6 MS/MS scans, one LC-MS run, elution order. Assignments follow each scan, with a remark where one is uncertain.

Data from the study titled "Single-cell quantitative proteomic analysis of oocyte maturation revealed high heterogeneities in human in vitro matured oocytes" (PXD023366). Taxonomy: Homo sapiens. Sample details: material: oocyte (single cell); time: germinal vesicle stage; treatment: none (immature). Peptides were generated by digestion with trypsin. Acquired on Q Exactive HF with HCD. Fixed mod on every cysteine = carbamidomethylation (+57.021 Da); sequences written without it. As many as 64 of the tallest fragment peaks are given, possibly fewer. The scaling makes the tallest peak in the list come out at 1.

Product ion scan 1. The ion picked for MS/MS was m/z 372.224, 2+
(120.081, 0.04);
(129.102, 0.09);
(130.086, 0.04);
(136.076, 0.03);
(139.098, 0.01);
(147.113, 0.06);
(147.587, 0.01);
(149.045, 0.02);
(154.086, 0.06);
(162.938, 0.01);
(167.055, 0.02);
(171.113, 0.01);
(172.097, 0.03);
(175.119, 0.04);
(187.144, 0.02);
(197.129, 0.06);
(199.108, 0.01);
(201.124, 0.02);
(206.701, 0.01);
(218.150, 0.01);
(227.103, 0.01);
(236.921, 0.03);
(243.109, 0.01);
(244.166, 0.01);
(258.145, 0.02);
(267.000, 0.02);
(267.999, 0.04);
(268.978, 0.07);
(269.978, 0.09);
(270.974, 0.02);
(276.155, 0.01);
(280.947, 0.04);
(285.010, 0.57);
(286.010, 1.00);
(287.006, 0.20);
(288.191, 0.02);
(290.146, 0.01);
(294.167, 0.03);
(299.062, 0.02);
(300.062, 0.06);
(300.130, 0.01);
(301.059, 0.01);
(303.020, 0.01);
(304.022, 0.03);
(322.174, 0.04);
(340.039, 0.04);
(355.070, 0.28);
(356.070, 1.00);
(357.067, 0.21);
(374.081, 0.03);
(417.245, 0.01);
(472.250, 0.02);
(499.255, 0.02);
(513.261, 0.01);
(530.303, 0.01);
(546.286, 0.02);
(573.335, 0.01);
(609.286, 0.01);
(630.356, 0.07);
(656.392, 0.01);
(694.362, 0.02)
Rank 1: LGNQLAK - possible
Interpreted peaks: 147.113 -> y1+, 218.150 -> y2+, 573.335 -> y5+, 630.356 -> y6+, 171.113 -> b2+, 129.102 -> y1-H2O+, 130.086 -> y1-NH3+, 201.124 -> y2-NH3+

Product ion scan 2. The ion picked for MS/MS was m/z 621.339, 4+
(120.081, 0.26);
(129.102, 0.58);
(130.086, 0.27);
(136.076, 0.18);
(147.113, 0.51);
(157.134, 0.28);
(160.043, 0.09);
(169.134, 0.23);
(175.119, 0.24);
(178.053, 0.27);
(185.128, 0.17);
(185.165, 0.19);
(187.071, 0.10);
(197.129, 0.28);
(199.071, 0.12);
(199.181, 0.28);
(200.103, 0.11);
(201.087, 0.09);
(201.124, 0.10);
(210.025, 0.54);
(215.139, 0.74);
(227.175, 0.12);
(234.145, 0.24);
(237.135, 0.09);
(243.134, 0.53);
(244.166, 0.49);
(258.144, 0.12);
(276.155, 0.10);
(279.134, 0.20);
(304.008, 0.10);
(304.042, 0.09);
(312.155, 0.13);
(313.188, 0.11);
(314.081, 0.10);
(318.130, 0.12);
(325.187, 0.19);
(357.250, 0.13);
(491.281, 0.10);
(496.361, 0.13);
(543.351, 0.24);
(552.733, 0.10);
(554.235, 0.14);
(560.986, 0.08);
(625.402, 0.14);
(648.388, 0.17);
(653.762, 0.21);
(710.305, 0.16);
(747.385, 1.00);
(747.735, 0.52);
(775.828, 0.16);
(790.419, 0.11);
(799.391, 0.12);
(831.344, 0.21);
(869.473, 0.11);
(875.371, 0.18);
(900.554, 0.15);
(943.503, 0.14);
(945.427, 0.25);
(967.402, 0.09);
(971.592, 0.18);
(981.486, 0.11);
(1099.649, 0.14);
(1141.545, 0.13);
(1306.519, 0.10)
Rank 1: LEAEEGRNSLSPVQATQKPLVSK as its M+1 isotope - probable; or LEAEEGRN[Deamidated]SLSPVQATQKPLVSK - unlikely
Deamidation and a 13C precursor both add about 1 Da.
Modified residues: none
Taxon: Homo sapiens
Interpreted peaks, assuming the first: 147.113 -> y1+, 234.145 -> y2+, 543.351 -> y5+, 900.554 -> y8+, 971.592 -> y9+, 1099.649 -> y10+, 648.388 -> y12++, 243.134 -> b2+, 129.102 -> y1-H2O+, 130.086 -> y1-NH3+, 215.139 -> a2+, 325.187 -> int. PVQ

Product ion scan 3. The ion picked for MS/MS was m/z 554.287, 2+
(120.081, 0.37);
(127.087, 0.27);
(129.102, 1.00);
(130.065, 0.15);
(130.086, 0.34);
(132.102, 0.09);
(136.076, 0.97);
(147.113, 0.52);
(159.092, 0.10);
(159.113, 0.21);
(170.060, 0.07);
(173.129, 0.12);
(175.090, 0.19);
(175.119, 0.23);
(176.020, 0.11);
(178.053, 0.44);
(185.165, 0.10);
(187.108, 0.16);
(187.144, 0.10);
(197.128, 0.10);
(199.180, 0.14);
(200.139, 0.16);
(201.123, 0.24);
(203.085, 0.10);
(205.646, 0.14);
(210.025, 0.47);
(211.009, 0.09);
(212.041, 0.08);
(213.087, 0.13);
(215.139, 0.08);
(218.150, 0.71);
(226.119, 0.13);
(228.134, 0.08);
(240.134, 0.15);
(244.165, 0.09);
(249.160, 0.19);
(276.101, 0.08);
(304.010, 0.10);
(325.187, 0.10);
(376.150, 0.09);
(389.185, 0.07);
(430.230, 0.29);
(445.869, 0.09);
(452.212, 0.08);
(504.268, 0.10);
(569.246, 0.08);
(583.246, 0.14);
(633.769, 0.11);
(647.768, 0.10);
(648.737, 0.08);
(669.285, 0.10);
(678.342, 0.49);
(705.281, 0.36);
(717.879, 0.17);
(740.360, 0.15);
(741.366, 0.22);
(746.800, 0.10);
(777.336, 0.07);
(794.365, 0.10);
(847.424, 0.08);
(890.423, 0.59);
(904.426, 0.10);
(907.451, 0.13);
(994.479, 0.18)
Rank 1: LSLNIDPDAK + a sodium ion in place of a proton (+21.982 Da) (site open) - probable
Taxon: Homo sapiens
Interpreted peaks: 147.113 -> y1+, 218.150 -> y2+, 452.212 -> y4+, 794.365 -> y7+, 907.451 -> y8+, 994.479 -> y9+, 201.123 -> b2+, 890.423 -> b8+, 129.102 -> y1-H2O+, 130.086 -> y1-NH3+, 200.139 -> y2-H2O+, 777.336 -> y7-NH3+, 173.129 -> a2+

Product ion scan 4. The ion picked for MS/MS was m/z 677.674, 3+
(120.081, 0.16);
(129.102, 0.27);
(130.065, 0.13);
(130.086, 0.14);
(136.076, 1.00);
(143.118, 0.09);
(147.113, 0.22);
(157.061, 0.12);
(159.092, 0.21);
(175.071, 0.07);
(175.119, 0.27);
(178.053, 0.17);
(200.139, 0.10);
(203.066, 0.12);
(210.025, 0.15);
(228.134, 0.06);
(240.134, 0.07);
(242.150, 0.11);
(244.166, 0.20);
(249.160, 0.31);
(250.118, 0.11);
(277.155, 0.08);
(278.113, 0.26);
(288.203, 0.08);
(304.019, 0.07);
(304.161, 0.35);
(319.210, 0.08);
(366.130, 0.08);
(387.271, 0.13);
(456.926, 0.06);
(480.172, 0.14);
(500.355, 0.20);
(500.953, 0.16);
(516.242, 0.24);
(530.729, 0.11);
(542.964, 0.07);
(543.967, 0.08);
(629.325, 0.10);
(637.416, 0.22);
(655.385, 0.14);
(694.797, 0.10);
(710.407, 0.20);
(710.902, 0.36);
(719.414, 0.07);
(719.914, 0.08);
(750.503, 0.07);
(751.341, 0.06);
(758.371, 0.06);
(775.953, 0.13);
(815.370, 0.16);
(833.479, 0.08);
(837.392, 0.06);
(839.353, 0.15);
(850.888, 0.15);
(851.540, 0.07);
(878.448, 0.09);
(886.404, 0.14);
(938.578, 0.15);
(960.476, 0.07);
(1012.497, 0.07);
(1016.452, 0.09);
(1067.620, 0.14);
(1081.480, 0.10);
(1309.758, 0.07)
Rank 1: AVGPHQFLGDQEAIQAAIK + a potassium ion in place of a proton (+37.956 Da) (site open) - possible
Interpreted peaks: 147.113 -> y1+, 228.134 -> b3+, 530.729 -> b10++, 694.797 -> b13++, 751.341 -> b14++, 815.370 -> b15++, 850.888 -> b16++, 886.404 -> b17++, 129.102 -> y1-H2O+, 130.086 -> y1-NH3+, 143.118 -> a2+, 200.139 -> a3+, 120.081 -> imm F

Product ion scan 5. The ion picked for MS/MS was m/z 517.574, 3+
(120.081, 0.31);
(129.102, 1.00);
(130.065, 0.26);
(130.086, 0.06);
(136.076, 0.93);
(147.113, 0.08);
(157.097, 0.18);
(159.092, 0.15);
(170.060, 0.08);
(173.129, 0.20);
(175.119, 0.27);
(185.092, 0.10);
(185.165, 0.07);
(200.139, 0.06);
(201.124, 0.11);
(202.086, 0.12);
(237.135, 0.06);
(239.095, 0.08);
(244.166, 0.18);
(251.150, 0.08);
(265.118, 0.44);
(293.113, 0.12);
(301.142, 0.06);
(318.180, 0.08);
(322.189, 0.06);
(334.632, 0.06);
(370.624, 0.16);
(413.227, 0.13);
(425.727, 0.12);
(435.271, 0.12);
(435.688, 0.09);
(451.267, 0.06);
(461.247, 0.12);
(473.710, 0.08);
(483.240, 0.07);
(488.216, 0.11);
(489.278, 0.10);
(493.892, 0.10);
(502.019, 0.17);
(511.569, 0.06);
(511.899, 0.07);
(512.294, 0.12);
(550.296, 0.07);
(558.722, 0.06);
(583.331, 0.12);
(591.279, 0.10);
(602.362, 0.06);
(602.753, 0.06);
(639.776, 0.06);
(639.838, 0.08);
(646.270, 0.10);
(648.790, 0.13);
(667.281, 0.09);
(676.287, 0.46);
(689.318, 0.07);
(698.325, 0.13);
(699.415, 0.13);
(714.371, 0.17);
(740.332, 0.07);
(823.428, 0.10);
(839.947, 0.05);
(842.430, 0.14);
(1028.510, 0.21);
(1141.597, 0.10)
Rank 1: AKFEELNMDLFR and a potassium ion in place of a proton (+37.956 Da), position not fixed by the fragments - probable
Taxon: Homo sapiens
Interpreted peaks: 175.119 -> y1+, 322.189 -> y2+, 435.271 -> y3+, 550.296 -> y4+, 602.753 -> y9++, 676.287 -> y10++, 740.332 -> y11++, 493.892 -> y11+++, 200.139 -> b2+, 435.688 -> b7++, 558.722 -> b9++, 667.281 -> y10-H2O++, 511.569 -> p-H2O+++, 511.899 -> p-NH3+++, 120.081 -> imm F

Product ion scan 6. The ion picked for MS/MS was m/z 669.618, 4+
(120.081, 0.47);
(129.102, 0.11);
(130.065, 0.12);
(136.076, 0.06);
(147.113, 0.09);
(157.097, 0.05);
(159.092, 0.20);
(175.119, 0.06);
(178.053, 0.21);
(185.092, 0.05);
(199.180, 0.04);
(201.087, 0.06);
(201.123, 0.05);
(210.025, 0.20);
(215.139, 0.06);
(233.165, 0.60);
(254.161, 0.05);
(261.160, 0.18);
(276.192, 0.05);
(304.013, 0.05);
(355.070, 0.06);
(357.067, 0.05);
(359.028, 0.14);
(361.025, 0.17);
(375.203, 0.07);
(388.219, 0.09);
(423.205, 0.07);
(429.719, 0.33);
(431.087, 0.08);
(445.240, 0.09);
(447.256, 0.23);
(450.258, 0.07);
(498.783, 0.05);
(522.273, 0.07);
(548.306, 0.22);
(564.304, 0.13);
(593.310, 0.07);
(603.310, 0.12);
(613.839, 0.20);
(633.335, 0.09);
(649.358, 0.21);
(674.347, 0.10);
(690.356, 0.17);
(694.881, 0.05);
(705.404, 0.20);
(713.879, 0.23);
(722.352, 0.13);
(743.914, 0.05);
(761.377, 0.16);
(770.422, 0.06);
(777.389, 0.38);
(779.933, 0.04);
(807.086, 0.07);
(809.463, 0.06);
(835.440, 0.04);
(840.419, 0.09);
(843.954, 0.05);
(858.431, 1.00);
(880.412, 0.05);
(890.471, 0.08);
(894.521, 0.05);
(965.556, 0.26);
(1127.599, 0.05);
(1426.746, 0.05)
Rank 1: FIPRPPSVAPPPM[Oxidation]VAEIPSAGTGPGSK as its M+2 isotope - probable
Modified residues: oxidation on M13
Taxon: Homo sapiens
Interpreted peaks: 147.113 -> y1+, 388.219 -> y4+, 445.240 -> y5+, 603.310 -> y7+, 674.347 -> y8+, 761.377 -> y9+, 858.431 -> y10+, 429.719 -> y10++, 261.160 -> b2+, 894.521 -> b8+, 965.556 -> b9+, 129.102 -> y1-H2O+, 840.419 -> y10-H2O+, 233.165 -> a2+, 157.097 -> int. PS-CO, 185.092 -> int. PS, 201.087 -> int. AE, 254.161 -> int. PR, 120.081 -> imm F